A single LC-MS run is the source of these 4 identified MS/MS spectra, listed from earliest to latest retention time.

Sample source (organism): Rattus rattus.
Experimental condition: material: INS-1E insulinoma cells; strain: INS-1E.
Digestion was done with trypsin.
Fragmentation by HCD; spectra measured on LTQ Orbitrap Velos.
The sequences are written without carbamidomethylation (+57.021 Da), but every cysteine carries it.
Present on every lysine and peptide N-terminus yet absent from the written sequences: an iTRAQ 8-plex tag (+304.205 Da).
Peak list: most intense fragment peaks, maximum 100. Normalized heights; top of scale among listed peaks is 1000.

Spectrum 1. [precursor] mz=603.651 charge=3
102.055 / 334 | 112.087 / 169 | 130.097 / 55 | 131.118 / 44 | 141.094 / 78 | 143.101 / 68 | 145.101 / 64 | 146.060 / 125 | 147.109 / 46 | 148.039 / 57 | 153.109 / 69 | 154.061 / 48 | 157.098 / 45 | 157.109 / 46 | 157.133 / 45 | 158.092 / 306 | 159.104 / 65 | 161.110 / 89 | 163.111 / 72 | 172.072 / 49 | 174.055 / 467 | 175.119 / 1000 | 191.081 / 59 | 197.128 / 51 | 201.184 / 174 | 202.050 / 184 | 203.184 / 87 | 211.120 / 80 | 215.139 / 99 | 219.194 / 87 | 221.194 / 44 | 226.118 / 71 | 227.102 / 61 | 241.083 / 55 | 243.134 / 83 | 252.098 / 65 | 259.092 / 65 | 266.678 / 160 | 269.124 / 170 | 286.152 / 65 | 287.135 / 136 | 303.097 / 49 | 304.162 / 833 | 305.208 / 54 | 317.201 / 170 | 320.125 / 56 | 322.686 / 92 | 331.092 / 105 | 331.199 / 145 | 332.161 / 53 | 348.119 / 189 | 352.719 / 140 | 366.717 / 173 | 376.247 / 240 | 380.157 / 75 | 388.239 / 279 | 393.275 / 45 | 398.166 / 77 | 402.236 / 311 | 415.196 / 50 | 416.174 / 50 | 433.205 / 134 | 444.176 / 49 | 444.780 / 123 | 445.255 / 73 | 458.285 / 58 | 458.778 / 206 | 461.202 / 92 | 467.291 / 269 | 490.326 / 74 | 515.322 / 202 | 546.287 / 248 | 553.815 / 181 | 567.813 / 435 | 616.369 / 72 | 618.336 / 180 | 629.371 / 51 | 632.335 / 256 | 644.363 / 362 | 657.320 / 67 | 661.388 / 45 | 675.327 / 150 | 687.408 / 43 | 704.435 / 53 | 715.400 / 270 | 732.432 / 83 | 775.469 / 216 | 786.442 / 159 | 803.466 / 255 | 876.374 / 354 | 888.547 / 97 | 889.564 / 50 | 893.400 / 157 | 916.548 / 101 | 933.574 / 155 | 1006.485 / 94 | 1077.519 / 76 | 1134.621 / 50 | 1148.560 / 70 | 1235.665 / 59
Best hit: AREAAIW[+31.9898]ELEER
Confidence: high, 90%
Next best: n/a
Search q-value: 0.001
Interpreted peaks: y1 = 175.119, y2 = 304.162, b7(2+) = 567.813, b3-NH3 = 644.363, y6-NH3 = 876.374, imm(E) = 102.055, b5(2+) = 402.236, y1-NH3 = 158.092, b4-NH3 = 715.400, b8(2+) = 632.335, b5 = 803.466, y4 = 546.287, b1 = 376.247, a5 = 775.469, b6(2+) = 458.778, b2-NH3 = 515.322, W[+31.9898]E internal = 348.119, b4(2+) = 366.717, imm(R-NH3) = 112.087, b2(2+) = 266.678, b5-NH3 = 786.442, y6 = 893.400, y5 = 675.327, b3(2+) = 331.199, y2-NH3 = 287.135, y3 = 433.205, b6 = 916.548, EL-CO internal = 215.139, a6 = 888.547, y7 = 1006.485, IW[+31.9898]E internal = 461.202, b3-NH3(2+) = 322.686, b4 = 732.432, EL internal = 243.134, y8 = 1077.519, y9 = 1148.560, y5-H2O = 657.320, EE internal = 259.092, y2-H2O = 286.152, W[+31.9898]E-CO internal = 320.125, EE-H2O internal = 241.083, whole tag = 305.208, IW[+31.9898] internal = 332.161, a4 = 704.435, y3-NH3 = 416.174, y3-H2O = 415.196, b7 = 1134.621, a6 13C = 889.564, y1-H2O = 157.109, b3 = 661.388

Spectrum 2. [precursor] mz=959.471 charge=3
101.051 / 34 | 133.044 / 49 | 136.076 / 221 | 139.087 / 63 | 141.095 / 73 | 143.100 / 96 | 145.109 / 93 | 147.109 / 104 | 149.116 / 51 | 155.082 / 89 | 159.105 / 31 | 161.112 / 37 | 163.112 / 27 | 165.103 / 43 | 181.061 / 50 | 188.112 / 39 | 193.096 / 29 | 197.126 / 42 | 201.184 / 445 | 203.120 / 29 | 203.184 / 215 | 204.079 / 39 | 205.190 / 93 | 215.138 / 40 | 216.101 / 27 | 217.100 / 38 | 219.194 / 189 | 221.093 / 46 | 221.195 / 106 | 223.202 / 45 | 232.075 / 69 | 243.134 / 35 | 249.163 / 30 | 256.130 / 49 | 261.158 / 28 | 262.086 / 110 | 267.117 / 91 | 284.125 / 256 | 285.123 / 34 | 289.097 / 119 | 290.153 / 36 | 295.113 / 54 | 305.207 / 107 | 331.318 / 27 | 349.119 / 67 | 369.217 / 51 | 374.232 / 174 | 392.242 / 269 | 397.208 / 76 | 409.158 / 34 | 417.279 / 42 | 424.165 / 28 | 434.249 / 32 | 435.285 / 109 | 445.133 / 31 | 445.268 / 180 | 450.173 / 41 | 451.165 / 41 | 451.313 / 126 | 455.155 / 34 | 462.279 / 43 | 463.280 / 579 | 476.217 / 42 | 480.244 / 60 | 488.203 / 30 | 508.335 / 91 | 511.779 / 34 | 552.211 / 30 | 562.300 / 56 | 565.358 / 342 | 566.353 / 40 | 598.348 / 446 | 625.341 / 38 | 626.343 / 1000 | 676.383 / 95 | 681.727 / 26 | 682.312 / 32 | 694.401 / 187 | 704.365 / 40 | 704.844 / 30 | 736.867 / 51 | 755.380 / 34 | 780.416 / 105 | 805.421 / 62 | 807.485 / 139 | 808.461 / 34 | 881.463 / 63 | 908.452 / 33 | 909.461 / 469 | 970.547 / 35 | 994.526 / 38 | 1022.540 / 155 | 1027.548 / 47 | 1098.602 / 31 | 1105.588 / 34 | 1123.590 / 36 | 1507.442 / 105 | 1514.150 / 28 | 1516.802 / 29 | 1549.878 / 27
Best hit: SAYPGQ[+0.9840]ITSNM[+15.9949]FCAGYLEGGK
Confidence: high, 90%
Next best: n/a
Interpreted peaks: b3 = 626.343, b2 = 463.280, b6 = 909.461, a3 = 598.348, y3 = 565.358, b1 = 392.242, PGQ[+0.9840] internal = 284.125, imm(Y) = 136.076, y4 = 694.401, b2-H2O = 445.268, b7 = 1022.540, y5 = 807.485, y1 = 451.313, CAG internal = 289.097, NM[+15.9949] internal = 262.086, a2 = 435.285, whole tag = 305.207, b5 = 780.416, y4-H2O = 676.383, y2 = 508.335, M[+15.9949]F-CO internal = 267.117, PG internal = 155.082, PGQ[+0.9840]I internal = 397.208, CA internal = 232.075, SNM[+15.9949] internal = 349.119, a6 = 881.463, M[+15.9949]F internal = 295.113, imm(C(cam)) = 133.044, GY internal = 221.093, IT-H2O internal = 197.126, IT internal = 215.138, y3 13C = 566.353, CA-CO internal = 204.079, b8 = 1123.590, y6 = 970.547, Q[+0.9840]I internal = 243.134, b8-H2O = 1105.588, NM[+15.9949]F internal = 409.158, PGQ[+0.9840] internal 13C = 285.123, y8 = 1098.602, GY-CO internal = 193.096

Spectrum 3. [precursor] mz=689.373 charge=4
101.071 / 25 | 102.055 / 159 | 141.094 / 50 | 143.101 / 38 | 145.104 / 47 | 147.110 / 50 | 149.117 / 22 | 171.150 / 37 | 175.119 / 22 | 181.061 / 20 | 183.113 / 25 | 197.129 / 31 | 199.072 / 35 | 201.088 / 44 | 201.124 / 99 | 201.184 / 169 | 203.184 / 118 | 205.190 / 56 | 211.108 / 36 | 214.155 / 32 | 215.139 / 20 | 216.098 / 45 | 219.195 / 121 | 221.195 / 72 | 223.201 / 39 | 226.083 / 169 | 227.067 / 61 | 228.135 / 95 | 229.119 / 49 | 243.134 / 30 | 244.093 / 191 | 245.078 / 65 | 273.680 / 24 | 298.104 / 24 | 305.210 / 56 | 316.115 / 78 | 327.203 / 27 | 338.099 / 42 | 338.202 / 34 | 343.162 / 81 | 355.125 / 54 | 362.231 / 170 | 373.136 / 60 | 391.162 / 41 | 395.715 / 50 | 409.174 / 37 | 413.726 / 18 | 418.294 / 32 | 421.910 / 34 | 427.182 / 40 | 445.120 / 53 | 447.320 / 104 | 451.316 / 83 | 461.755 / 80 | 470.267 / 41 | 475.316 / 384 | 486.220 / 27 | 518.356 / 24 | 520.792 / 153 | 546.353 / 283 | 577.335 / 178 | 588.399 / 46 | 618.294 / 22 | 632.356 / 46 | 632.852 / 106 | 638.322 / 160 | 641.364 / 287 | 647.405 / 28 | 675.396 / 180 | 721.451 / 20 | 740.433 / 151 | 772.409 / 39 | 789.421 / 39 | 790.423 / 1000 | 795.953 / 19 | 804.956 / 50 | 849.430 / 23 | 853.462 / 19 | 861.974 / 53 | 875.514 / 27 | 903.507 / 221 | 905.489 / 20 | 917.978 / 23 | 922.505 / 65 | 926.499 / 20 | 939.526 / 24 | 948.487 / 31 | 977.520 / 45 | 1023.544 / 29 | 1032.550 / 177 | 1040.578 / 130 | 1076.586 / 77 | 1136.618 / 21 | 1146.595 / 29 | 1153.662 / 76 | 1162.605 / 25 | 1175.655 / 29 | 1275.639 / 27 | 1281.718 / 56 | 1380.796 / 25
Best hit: GLAEDIENEVVQITW[+31.9898]NRK
Confidence: high, 90%
Next best: n/a
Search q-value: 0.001
Interpreted peaks: b5 = 790.423, b2 = 475.316, y7(2+) = 641.364, b3 = 546.353, b6 = 903.507, EN internal = 244.093, b4 = 675.396, y6(2+) = 577.335, b7 = 1032.550, b1 = 362.231, EN-H2O internal = 226.083, imm(E) = 102.055, y5(2+) = 520.792, y9(2+) = 740.433, y5 = 1040.578, y7-NH3(2+) = 632.852, a2 = 447.320, DI-CO internal = 201.124, VQ internal = 228.135, y1 = 451.316, NEV internal = 343.162, y4-NH3(2+) = 461.755, AED internal = 316.115, y6 = 1153.662, ED internal = 245.078, y4-NH3 = 922.505, ED-H2O internal = 227.067, ENE internal = 373.136, whole tag = 305.210, y7 = 1281.718, ENE-H2O internal = 355.125, y11(2+) = 861.974, y10(2+) = 804.956, DI internal = 229.119, y7-H2O(2+) = 632.356, EN-CO internal = 216.098, AE internal = 201.088, y4(2+) = 470.267, b5-H2O = 772.409, IT-H2O internal = 197.129, IE internal = 243.134, b8 = 1146.595, y5-NH3 = 1023.544, a4 = 647.405, a6 = 875.514, b9 = 1275.639, VVQ internal = 327.203, IENE internal = 486.220, y8 = 1380.796, imm(Q) = 101.071, AED-H2O internal = 298.104, a3 = 518.356, y4 = 939.526, y12-NH3(2+) = 917.978, IT internal = 215.139, y12(2+) = 926.499, y10-H2O(2+) = 795.953, y11-NH3(2+) = 853.462

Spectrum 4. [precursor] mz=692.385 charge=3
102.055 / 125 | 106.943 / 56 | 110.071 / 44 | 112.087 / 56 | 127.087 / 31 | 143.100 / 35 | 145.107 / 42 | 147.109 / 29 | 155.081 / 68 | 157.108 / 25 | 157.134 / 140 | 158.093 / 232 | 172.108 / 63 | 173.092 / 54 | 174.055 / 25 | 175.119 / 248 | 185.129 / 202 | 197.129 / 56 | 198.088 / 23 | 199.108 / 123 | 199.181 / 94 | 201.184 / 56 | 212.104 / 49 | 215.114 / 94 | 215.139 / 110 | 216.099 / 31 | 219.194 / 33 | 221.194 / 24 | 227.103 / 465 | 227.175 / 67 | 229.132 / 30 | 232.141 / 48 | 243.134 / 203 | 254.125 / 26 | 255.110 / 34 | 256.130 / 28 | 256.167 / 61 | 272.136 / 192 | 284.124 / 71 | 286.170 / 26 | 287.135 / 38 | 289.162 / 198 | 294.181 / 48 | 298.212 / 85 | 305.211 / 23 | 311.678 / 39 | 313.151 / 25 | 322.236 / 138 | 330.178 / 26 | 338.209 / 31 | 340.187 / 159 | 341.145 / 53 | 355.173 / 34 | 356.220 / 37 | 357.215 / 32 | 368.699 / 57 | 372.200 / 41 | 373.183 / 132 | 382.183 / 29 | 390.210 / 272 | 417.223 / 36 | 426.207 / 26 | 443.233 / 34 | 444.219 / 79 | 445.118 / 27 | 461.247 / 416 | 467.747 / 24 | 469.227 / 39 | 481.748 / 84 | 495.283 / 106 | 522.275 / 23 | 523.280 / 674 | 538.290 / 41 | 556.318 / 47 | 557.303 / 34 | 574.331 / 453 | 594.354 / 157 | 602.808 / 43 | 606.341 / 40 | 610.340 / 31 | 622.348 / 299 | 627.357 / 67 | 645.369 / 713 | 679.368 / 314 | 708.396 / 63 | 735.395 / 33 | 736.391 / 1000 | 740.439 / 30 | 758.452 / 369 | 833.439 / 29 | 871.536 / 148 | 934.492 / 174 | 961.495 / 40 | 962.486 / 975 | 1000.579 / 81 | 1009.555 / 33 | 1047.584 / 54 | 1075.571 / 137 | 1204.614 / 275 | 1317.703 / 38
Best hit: W[+31.9898]VGGPEIELIAIATGGR
Confidence: high, 90%
Next best: n/a
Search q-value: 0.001
Interpreted peaks: b4 = 736.391, b6 = 962.486, y7 = 645.369, b1 = 523.280, PE internal = 227.103, y6 = 574.331, y5 = 461.247, y8 = 758.452, b3 = 679.368, b2 = 622.348, b8 = 1204.614, y4 = 390.210, y1 = 175.119, y1-NH3 = 158.093, EI internal = 243.134, IA internal = 185.129, y3 = 289.162, y3-NH3 = 272.136, a6 = 934.492, PEI internal = 340.187, a2 = 594.354, y9 = 871.536, IA-CO internal = 157.134, b7 = 1075.571, y4-NH3 = 373.183, imm(E) = 102.055, PE-CO internal = 199.108, EI-CO internal = 215.139, a1 = 495.283, LI-CO internal = 199.181, y2-NH3 = 215.114, LIA internal = 298.212, y10 = 1000.579, y5-NH3 = 444.219, GPE internal = 284.124, GP internal = 155.081, LI internal = 227.175, y7-H2O = 627.357, a4 = 708.396, AIA internal = 256.167, imm(R-NH3) = 112.087, AT internal = 173.092, a7 = 1047.584, GGPE internal = 341.145, GGP internal = 212.104, y2 = 232.141, y6-H2O = 556.318, y4-H2O = 372.200, PEIE internal = 469.227, b9 = 1317.703, ATGG internal = 287.135, IEL internal = 356.220, y5-H2O = 443.233, y6-NH3 = 557.303, AIAT internal = 357.215, GP-CO internal = 127.087, TGG internal = 216.099, IEL-H2O internal = 338.209, y8-H2O = 740.439, b5 = 833.439, y1-H2O = 157.108, TGG-H2O internal = 198.088, whole tag = 305.211